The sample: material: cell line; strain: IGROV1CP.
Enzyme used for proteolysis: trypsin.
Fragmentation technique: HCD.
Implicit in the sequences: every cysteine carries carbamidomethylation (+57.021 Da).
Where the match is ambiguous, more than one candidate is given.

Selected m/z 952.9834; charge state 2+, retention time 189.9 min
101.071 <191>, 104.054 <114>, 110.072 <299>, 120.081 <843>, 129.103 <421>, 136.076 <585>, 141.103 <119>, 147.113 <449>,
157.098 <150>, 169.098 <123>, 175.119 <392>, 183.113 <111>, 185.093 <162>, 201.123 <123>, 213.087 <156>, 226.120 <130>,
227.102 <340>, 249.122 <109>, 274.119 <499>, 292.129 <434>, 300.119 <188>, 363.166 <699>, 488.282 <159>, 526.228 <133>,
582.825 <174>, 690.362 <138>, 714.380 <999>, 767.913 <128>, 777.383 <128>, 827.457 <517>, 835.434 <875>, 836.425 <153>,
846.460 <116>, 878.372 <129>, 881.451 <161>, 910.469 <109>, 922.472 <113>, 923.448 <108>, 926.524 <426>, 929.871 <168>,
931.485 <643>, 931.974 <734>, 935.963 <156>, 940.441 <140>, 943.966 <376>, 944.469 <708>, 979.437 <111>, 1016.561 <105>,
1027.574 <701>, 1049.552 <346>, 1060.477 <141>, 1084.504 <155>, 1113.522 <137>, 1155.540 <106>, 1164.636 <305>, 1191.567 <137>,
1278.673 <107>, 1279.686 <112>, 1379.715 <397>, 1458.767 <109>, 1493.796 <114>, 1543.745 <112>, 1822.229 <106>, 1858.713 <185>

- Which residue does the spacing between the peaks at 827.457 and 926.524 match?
  The two peaks differ by 99.067; this matches valine (V), residue mass 99.068.

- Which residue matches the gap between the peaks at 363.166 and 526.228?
  The gap is 163.062, which matches tyrosine (Y), residue mass 163.063.

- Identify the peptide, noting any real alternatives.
  [Carbamyl]-TFAYTNHTVLPEALER 99%

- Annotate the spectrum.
  175.12 [y1]; 488.28 [y4]; 714.38 [y6]; 827.46 [y7]; 926.52 [y8]; 1027.57 [y9]; 1164.64 [y10]; 582.83 [y10^2+]; 1278.67 [y11]; 1379.72 [y12]; 690.36 [y12^2+]; 292.13 [b2]; 363.17 [b3]; 526.23 [b4]; 878.37 [b7]; 979.44 [b8]; 1191.57 [b10]; 274.12 [b2-H2O]; 1060.48 [b9-H2O]; 943.97 [p-H2O^2+]; 944.47 [p-NH3^2+]; 183.11 [TV-H2O internal]; 201.12 [TV internal]; 227.10 [PE internal]; 110.07 [immonium H]; 120.08 [immonium F]; 136.08 [immonium Y]; 1279.69 [y11 isotope]

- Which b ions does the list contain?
  b2, b3, b4, b7, b8 and b10.